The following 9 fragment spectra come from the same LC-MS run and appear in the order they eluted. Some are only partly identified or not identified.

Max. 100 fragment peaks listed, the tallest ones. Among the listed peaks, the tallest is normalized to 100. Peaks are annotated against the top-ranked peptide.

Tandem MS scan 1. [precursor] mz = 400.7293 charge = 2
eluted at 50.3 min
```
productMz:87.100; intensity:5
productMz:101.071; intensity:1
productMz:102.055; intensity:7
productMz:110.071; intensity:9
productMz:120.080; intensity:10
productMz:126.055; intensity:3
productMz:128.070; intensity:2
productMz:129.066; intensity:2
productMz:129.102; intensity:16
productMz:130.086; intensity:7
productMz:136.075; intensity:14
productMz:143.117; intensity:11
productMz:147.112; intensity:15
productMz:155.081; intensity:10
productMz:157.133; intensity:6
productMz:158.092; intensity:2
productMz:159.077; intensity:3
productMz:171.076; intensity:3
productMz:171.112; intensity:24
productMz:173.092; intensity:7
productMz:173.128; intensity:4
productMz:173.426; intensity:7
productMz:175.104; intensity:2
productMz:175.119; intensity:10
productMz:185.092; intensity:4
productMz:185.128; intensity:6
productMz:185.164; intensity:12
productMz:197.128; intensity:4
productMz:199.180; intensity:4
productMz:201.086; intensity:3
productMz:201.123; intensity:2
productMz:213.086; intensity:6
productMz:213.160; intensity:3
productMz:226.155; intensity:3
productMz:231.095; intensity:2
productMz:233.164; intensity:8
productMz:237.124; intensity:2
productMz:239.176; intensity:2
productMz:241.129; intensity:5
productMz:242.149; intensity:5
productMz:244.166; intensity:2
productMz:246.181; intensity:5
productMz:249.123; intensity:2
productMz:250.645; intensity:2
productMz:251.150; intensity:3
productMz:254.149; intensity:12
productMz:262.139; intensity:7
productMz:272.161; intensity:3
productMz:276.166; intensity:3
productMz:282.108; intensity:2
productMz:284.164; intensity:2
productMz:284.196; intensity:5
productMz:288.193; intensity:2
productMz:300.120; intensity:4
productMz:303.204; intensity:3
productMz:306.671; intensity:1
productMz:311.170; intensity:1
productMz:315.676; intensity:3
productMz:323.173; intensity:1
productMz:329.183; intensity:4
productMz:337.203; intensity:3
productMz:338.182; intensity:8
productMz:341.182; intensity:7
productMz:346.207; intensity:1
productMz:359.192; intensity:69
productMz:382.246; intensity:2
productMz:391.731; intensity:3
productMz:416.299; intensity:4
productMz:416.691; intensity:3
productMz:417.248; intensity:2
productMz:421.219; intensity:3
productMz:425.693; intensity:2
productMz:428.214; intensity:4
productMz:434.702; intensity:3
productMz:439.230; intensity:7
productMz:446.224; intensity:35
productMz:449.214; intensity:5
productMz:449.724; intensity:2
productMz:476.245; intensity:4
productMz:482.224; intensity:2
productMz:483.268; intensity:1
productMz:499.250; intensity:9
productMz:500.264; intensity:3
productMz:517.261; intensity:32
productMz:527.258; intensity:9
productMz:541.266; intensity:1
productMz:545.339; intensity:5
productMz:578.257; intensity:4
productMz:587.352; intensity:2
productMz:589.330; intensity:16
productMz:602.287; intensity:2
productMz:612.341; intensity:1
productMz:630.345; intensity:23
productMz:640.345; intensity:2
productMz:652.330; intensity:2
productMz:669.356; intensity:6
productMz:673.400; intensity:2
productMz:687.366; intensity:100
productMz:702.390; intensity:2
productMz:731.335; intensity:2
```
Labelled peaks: 147.112 [y1 +K] | 262.139 [y2 +D] | 359.192 [y3 +P] | 446.224 [y4 +S] | 517.261 [y5 +A] | 630.345 [y6 +L] | 315.676 [y6++] | 687.366 [y7 +G] | 171.112 [b2 +IG] | 284.196 [b3 +L] | 129.102 [y1-H2O] | 130.086 [y1-NH3] | 341.182 [y3-H2O] | 428.214 [y4-H2O] | 499.250 [y5-H2O] | 306.671 [y6-H2O++] | 669.356 [y7-H2O] | 143.117 [a2] | 157.133 [int. LA-CO] | 159.077 [int. AS] | 185.092 [int. SP] | 185.128 [int. LA] | 213.086 [int. PD] | 242.149 [int. GLA] | 254.149 [int. LAS-H2O] | 272.161 [int. LAS] | 282.108 [int. SPD-H2O] | 300.120 [int. SPD] | 329.183 [int. GLAS]
What it could be:
#1 IGLASPDK, probability 99%

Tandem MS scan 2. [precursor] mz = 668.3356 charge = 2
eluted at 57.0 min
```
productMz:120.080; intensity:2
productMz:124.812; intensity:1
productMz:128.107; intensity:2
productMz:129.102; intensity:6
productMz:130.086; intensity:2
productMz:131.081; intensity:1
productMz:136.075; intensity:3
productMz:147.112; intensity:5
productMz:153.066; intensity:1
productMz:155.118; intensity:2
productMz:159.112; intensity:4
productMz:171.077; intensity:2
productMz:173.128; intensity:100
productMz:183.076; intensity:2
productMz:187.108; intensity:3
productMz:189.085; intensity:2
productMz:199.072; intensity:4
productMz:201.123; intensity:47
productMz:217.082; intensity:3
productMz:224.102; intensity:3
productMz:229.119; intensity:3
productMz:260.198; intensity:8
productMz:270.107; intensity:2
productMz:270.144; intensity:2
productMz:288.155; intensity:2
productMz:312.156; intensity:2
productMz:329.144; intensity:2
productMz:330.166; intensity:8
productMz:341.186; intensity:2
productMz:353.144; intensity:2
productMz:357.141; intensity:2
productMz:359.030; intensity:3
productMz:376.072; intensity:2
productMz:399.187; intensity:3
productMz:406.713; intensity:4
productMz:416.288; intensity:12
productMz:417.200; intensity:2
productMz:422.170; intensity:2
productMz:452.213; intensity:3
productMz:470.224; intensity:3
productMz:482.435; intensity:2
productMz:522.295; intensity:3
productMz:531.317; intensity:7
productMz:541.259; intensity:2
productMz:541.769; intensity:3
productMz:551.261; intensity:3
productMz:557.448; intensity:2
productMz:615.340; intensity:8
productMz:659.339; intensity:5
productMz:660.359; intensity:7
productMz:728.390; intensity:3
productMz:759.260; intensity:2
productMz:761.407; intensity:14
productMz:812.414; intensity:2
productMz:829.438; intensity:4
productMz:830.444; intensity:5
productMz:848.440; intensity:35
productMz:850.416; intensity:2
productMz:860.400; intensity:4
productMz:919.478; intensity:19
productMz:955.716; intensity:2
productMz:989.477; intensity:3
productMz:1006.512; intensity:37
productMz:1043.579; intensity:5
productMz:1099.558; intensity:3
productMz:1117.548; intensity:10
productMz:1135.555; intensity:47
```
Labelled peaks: 147.112 [y1 +K] | 260.198 [y2 +L] | 416.288 [y4 +GV] | 531.317 [y5 +D] | 660.359 [y6 +E] | 761.407 [y7 +T] | 848.440 [y8 +S] | 919.478 [y9 +A] | 1006.512 [y10 +S] | 1135.555 [y11 +E] | 201.123 [b2 +TV] | 330.166 [b3 +E] | 417.200 [b4 +S] | 129.102 [y1-H2O] | 130.086 [y1-NH3] | 989.477 [y10-NH3] | 1117.548 [y11-H2O] | 312.156 [b3-H2O] | 399.187 [b4-H2O] | 470.224 [b5-H2O] | 173.128 [a2] | 659.339 [precursor-H2O++] | 199.072 [int. ES-H2O] | 217.082 [int. ES] | 229.119 [int. VE]
What it could be:
#1 TVESASTEDGVLK, probability 99%

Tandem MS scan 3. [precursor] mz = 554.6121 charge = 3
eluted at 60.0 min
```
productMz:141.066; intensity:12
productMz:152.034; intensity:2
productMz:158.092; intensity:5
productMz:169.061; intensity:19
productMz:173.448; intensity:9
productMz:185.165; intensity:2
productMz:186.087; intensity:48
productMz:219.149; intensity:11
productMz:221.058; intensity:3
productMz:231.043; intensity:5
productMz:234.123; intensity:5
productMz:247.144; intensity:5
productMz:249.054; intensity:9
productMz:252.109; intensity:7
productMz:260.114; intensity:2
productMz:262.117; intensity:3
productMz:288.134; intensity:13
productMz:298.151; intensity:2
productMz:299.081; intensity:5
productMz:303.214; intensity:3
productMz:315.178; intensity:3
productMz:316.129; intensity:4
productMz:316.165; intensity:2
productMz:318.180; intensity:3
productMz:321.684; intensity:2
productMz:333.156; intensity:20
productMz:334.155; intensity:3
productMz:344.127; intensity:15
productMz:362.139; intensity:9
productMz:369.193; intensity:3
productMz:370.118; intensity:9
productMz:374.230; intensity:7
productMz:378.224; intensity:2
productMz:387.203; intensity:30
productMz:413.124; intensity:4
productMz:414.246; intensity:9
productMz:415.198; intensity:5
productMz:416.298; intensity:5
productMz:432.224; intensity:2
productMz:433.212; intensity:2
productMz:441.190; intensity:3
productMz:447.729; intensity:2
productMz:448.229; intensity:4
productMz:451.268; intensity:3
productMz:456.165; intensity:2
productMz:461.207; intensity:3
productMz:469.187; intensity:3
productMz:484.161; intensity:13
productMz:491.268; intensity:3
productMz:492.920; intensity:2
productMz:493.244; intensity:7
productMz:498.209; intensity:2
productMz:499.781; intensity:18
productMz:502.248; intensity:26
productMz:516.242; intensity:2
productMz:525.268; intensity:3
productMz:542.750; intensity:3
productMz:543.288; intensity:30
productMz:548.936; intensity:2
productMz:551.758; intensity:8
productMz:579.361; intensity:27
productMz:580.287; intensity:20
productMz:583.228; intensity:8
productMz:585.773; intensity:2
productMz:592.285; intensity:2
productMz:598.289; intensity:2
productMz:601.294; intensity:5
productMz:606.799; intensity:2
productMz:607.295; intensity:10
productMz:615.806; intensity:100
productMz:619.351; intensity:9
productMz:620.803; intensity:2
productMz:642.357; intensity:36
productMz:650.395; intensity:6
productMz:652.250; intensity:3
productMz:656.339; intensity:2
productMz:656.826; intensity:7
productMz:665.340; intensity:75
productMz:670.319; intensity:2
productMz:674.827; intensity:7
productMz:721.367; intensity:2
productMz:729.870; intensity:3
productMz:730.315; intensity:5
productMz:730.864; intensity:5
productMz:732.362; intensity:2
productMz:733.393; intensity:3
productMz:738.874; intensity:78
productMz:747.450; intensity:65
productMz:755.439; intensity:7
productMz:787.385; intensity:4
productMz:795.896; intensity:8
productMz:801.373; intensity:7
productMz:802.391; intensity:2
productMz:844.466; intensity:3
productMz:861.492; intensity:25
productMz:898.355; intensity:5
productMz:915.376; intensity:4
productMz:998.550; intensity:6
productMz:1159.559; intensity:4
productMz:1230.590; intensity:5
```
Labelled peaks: 303.214 [y2 +RK] | 416.298 [y3 +I] | 579.361 [y4 +Y] | 650.395 [y5 +A] | 747.450 [y6 +P] | 374.230 [y6++] | 861.492 [y7 +N] | 998.550 [y8 +H] | 499.781 [y8++] | 1159.559 [y9 +C[+58.0055]] | 580.287 [y9++] | 615.806 [y10++ +A] | 665.340 [y11++ +V] | 738.874 [y12++ +F] | 492.920 [y12+++] | 795.896 [y13++ +N] | 186.087 [b2 +AN] | 333.156 [b3 +F] | 432.224 [b4 +V] | 915.376 [b8] | 844.466 [y7-NH3] | 491.268 [y8-NH3++] | 607.295 [y10-NH3++] | 656.826 [y11-NH3++] | 787.385 [y13-NH3++] | 169.061 [b2-NH3] | 316.129 [b3-NH3] | 415.198 [b4-NH3] | 898.355 [b8-NH3] | 498.209 [b9-NH3++] | 158.092 [a2] | 548.936 [precursor-NH3+++] | 219.149 [int. FV-CO] | 234.123 [int. NF-CO] | 247.144 [int. FV] | 252.109 [int. HN] | 262.117 [int. NF] | 299.081 [int. C[+58.0055]H] | 318.180 [int. FVA] | 370.118 [int. AC[+58.0055]H] | 413.124 [int. C[+58.0055]HN] | 469.187 [int. VAC[+58.0055]H] | 484.161 [int. AC[+58.0055]HN]
What it could be:
#1 ANFVAC[+58.0055]HNPAYIRK, probability 90%

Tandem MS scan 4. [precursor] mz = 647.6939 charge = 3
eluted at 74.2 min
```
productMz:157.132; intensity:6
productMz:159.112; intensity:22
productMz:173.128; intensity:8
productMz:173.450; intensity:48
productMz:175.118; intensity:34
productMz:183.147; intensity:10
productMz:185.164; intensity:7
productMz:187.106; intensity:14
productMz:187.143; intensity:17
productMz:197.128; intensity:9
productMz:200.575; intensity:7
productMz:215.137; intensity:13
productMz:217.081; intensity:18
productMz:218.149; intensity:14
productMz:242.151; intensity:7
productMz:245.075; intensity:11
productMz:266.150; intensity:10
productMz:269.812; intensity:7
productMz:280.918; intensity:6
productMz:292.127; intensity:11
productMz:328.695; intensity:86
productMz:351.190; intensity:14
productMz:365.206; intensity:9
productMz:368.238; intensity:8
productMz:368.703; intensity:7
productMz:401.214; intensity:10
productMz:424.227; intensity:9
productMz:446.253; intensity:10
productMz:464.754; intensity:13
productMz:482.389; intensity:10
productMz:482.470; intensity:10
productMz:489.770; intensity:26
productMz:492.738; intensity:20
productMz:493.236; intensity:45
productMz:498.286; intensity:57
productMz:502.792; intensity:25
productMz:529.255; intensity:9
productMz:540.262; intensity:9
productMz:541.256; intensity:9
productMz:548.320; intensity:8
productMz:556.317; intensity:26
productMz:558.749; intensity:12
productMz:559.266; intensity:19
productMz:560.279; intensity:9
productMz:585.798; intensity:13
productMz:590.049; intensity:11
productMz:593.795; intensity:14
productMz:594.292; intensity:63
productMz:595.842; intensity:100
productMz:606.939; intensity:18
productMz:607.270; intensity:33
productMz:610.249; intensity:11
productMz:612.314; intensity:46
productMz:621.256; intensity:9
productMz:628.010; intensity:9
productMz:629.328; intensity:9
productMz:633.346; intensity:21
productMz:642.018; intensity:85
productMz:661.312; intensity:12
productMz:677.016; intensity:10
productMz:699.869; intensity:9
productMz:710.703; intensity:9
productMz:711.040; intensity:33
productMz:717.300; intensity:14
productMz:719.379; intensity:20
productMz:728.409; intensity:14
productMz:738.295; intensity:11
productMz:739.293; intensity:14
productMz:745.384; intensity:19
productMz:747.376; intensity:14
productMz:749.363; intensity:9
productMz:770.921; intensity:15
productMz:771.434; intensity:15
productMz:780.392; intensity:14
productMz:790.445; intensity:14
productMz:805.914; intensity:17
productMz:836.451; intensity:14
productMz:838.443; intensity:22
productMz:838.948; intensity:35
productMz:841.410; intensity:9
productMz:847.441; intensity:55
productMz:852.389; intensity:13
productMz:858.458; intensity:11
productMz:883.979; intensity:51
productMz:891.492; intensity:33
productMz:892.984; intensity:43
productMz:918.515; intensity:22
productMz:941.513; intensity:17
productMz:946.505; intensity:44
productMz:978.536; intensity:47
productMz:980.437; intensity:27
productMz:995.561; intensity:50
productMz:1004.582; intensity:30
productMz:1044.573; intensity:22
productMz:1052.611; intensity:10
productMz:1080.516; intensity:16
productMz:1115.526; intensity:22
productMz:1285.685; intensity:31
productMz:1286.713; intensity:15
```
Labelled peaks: 175.118 [y1 +R] | 401.214 [y3 +PE] | 328.695 [y5++ +VR] | 995.561 [y8 +PIE] | 498.286 [y8++] | 836.451 [y15++] | 892.984 [y16++ +I] | 556.317 [b6] | 719.379 [b7 +Y] | 847.441 [b8 +Q] | 424.227 [b8++] | 946.505 [b9 +V] | 1285.685 [b12 +PIE] | 770.921 [b14++ +VR] | 883.979 [b16++ +PE] | 978.536 [y8-NH3] | 489.770 [y8-NH3++] | 351.190 [b7-H2O++] | 464.754 [b9-H2O++] | 918.515 [a9] | 642.018 [precursor-NH3+++]
What it could be:
#1 RIGGATYQVPIEVRPER, probability 99%

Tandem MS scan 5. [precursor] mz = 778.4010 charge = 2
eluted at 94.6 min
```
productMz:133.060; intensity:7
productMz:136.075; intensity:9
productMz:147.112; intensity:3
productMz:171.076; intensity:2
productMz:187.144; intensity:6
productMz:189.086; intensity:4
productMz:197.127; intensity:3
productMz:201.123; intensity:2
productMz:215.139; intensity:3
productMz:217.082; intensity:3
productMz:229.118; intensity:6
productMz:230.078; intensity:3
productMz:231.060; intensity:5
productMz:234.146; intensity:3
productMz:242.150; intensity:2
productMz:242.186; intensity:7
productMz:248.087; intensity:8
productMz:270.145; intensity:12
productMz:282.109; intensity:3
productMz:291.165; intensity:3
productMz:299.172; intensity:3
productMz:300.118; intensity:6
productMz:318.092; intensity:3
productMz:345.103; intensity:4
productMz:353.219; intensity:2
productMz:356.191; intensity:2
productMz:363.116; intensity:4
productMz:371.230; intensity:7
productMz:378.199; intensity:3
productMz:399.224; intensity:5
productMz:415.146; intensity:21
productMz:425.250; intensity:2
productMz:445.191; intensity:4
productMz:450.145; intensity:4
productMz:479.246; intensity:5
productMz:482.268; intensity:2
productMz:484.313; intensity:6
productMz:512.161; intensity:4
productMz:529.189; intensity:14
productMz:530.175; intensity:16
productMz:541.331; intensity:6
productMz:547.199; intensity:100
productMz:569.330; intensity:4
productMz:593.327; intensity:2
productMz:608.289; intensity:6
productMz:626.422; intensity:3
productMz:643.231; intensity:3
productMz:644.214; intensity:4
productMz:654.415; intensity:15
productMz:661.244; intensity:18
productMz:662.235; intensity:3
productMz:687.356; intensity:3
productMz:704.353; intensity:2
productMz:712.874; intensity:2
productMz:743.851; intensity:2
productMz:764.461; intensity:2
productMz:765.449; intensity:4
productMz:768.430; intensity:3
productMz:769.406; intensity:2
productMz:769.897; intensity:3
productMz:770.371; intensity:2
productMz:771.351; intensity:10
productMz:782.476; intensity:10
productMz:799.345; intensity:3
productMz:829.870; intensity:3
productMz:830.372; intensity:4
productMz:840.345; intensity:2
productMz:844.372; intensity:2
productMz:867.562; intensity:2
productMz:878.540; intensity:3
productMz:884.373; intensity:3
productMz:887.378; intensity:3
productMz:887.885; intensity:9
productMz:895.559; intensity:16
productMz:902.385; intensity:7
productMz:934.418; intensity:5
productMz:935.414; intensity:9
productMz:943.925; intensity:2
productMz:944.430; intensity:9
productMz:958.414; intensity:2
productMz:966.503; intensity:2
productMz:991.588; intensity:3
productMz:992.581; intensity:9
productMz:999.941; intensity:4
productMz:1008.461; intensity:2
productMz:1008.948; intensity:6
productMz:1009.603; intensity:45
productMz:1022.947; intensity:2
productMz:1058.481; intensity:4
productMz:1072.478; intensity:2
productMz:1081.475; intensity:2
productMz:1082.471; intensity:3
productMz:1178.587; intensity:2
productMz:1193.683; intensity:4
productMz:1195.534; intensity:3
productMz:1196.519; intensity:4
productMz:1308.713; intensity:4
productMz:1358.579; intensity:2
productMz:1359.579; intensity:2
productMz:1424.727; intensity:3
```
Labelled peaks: 133.060 [y1 +N] | 248.087 [y2 +D] | 363.116 [y3 +D] | 450.145 [y4 +S] | 547.199 [y5 +P] | 661.244 [y6 +N] | 902.385 [y8 +QL] | 1072.478 [y10 +GL] | 242.186 [b2 +LK] | 371.230 [b3 +E] | 484.313 [b4 +L] | 541.331 [b5 +G] | 654.415 [b6 +L] | 782.476 [b7 +Q] | 895.559 [b8 +L] | 1009.603 [b9 +N] | 1193.683 [b11 +PS] | 1308.713 [b12 +D] | 230.078 [y2-H2O] | 231.060 [y2-NH3] | 345.103 [y3-H2O] | 529.189 [y5-H2O] | 530.175 [y5-NH3] | 643.231 [y6-H2O] | 644.214 [y6-NH3] | 884.373 [y8-H2O] | 353.219 [b3-H2O] | 764.461 [b7-H2O] | 765.449 [b7-NH3] | 878.540 [b8-NH3] | 991.588 [b9-H2O] | 992.581 [b9-NH3] | 626.422 [a6] | 867.562 [a8] | 769.897 [precursor-NH3++] | 242.150 [int. LQ] | 282.109 [int. PSD-H2O] | 299.172 [int. GLQ] | 300.118 [int. PSD] | 318.092 [int. SDD] | 356.191 [int. QLN] | 415.146 [int. PSDD]
What it could be:
#1 LKELGLQLNPSDDN, probability 95%

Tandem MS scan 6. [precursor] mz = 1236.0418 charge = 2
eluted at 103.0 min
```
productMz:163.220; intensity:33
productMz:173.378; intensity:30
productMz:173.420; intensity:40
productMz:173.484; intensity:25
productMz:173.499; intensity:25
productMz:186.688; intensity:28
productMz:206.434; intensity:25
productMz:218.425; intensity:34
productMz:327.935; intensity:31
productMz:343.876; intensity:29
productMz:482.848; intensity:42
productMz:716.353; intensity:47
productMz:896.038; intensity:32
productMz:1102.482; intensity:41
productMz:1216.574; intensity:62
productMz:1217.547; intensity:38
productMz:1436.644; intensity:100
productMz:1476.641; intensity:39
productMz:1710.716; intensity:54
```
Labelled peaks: 1216.574 [y11] | 1436.644 [y13 +GY] | 1710.716 [y15 +C[+58.0055]L]
What it could be:
#1 AANFEEVC[+58.0055]LGYNQEEAQAEAAR, probability 60%

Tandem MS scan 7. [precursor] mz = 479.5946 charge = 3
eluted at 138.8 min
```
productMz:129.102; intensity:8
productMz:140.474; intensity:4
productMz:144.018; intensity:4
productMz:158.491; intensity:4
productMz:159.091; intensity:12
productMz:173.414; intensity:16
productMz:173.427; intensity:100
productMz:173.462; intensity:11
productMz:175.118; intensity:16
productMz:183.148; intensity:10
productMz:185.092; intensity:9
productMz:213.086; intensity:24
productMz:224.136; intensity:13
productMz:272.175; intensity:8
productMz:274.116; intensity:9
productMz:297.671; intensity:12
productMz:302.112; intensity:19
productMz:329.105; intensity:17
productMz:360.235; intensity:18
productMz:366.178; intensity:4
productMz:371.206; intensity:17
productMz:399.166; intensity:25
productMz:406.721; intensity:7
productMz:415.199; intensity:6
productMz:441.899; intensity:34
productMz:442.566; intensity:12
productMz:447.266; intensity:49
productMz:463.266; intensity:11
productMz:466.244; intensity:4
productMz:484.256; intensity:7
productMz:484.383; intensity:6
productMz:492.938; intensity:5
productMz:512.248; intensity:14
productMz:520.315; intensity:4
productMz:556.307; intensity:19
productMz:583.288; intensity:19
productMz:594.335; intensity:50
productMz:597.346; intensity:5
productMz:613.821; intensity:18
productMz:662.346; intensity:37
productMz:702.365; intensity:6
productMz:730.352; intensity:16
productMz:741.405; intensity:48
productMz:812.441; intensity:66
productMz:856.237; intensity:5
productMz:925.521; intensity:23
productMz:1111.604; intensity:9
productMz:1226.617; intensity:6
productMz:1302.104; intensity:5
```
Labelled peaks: 175.118 [y1 +R] | 360.235 [y3 +GK] | 447.266 [y4 +S] | 224.136 [y4++] | 594.335 [y5 +F] | 297.671 [y5++] | 741.405 [y6 +F] | 371.206 [y6++] | 812.441 [y7 +A] | 406.721 [y7++] | 925.521 [y8 +L] | 463.266 [y8++] | 1111.604 [y9 +W] | 556.307 [y9++] | 1226.617 [y10 +D] | 613.821 [y10++] | 662.346 [y11++ +P] | 441.899 [y11+++] | 512.248 [b4] | 183.148 [a2] | 484.256 [a4] | 185.092 [int. PD-CO] | 213.086 [int. PD] | 274.116 [int. DW-CO] | 302.112 [int. DW] | 366.178 [int. AFF] | 399.166 [int. PDW] | 415.199 [int. DWL] | 583.288 [int. PDWLA] | 730.352 [int. PDWLAF] | 159.091 [imm W]
What it could be:
#1 LPDWLAFFSGKR, probability 99%

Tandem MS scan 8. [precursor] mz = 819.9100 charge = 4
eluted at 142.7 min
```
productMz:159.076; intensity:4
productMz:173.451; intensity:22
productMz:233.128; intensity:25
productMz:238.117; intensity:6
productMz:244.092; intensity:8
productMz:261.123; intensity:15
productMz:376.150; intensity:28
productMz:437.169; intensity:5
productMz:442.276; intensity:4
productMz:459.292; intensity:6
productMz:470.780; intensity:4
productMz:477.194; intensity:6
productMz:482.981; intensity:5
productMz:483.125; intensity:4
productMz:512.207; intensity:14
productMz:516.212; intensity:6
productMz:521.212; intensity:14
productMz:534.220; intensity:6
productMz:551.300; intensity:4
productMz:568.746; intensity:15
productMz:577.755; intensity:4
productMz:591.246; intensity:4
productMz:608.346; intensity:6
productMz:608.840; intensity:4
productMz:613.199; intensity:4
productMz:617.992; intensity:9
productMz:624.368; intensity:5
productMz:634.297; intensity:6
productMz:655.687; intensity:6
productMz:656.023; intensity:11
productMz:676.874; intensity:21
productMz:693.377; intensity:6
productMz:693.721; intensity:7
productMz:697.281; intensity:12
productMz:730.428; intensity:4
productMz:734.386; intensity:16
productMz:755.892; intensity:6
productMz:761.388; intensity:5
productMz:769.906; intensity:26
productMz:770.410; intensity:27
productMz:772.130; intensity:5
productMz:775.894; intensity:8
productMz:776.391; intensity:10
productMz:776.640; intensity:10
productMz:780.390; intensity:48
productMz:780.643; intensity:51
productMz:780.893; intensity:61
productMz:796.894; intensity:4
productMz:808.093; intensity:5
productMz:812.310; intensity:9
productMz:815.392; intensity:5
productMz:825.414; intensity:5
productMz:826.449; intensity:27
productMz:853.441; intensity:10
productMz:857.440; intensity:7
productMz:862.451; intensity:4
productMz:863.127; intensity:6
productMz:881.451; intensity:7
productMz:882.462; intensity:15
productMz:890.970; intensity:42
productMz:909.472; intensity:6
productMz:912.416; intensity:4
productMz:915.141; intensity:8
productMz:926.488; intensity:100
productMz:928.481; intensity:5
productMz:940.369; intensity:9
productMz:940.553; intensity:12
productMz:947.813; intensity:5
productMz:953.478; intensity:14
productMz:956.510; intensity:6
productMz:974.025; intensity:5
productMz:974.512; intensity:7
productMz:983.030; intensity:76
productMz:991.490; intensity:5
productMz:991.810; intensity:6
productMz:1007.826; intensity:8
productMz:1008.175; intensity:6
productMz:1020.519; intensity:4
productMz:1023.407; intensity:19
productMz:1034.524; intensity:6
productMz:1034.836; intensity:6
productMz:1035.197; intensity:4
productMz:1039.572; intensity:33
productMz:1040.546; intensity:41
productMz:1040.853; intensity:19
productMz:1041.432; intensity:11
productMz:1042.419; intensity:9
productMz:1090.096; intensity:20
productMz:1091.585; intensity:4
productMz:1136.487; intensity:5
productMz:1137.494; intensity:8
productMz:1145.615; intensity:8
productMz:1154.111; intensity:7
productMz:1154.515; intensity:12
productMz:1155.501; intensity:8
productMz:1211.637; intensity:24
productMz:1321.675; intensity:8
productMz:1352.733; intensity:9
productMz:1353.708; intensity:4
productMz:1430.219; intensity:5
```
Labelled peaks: 459.292 [y4] | 730.428 [y6 +RD] | 940.553 [y8 +PI] | 470.780 [y8++] | 608.346 [y10++ +FQ] | 1352.733 [y11 +H] | 676.874 [y11++] | 734.386 [y12++ +D] | 769.906 [y13++ +A] | 826.449 [y14++ +I] | 551.300 [y14+++] | 890.970 [y15++ +E] | 926.488 [y16++ +A] | 617.992 [y16+++] | 983.030 [y17++ +L] | 655.687 [y17+++] | 1039.572 [y18++ +L] | 693.377 [y18+++] | 1090.096 [y19++ +T] | 1154.111 [y20++ +Q] | 1211.637 [y21++ +D] | 808.093 [y21+++] | 862.451 [y22+++ +Y] | 1321.675 [y23++ +G] | 881.451 [y23+++] | 915.141 [y24+++ +T] | 953.478 [y25+++ +D] | 1007.826 [y26+++ +Y] | 780.390 [y27++++ +P] | 159.076 [b2 +GT] | 534.220 [b5 +PYD] | 761.388 [y13-NH3++] | 882.462 [y15-NH3++] | 974.025 [y17-H2O++] | 974.512 [y17-NH3++] | 1145.615 [y20-NH3++] | 238.117 [b3-H2O] | 516.212 [b5-H2O] | 815.392 [precursor-H2O++++] | 233.128 [int. PY-CO] | 244.092 [int. DQ] | 261.123 [int. PY] | 376.150 [int. PYD] | 477.194 [int. TPYD] | 697.281 [int. PYDTGY] | 656.023 [y17+++ iso1] | 770.410 [y13++ iso1] | 780.643 [y27++++ iso1] | 780.893 [y27++++ iso2]
What it could be:
#1 GTPYDTGYDQTLLAEIADHFQPIRDQALK, probability 99%

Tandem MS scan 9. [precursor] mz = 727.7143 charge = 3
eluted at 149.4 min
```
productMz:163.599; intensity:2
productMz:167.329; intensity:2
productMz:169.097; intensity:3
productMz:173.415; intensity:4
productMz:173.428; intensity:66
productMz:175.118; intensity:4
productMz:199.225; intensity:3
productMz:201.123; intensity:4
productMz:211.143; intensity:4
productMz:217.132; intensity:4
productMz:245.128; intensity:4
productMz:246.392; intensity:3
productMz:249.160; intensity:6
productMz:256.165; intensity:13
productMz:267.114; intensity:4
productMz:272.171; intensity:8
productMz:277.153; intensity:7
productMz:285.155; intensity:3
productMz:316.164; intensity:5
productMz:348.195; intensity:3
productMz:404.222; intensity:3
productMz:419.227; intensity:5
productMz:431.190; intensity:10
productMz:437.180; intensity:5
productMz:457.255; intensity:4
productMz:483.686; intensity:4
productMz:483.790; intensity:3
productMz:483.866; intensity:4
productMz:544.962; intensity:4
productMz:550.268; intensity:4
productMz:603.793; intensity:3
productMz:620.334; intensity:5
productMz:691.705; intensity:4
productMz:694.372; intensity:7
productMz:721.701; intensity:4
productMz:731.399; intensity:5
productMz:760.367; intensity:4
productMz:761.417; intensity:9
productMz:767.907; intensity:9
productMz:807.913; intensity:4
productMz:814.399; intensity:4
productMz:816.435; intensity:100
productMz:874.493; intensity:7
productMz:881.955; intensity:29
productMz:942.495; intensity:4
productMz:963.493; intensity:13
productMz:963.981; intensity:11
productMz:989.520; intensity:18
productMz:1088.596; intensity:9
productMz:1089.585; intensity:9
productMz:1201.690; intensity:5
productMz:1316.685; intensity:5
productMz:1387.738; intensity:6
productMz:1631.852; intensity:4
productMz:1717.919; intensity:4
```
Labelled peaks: 175.118 [y1 +R] | 761.417 [y6] | 874.493 [y7 +I] | 989.520 [y8 +D] | 1088.596 [y9 +V] | 1201.690 [y10 +L] | 1316.685 [y11 +D] | 1387.738 [y12 +A] | 694.372 [y12++] | 767.907 [y13++ +F] | 1631.852 [y14 +P] | 816.435 [y14++] | 881.955 [y15++ +M] | 963.493 [y16++ +Y] | 256.165 [b3 +AAI] | 419.227 [b4 +Y] | 550.268 [b5 +M] | 807.913 [y14-NH3++] | 721.701 [precursor-H2O+++] | 201.123 [int. IS] | 217.132 [int. PF-CO] | 245.128 [int. PF] | 249.160 [int. IY-CO] | 277.153 [int. IY] | 316.164 [int. PFA] | 431.190 [int. PFAD]
What it could be:
#1 AAIYMPFADLVDISKEIER, probability 99%

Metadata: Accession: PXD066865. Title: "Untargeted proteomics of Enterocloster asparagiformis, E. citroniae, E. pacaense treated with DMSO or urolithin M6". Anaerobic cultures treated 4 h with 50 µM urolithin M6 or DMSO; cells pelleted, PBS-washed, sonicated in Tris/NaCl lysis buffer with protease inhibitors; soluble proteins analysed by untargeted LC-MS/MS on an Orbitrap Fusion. The sample: material: cell lysate; treatment: vehicle (DMSO); time: 4 h. Protein cleavage by trypsin. Which instrument? Orbitrap Fusion.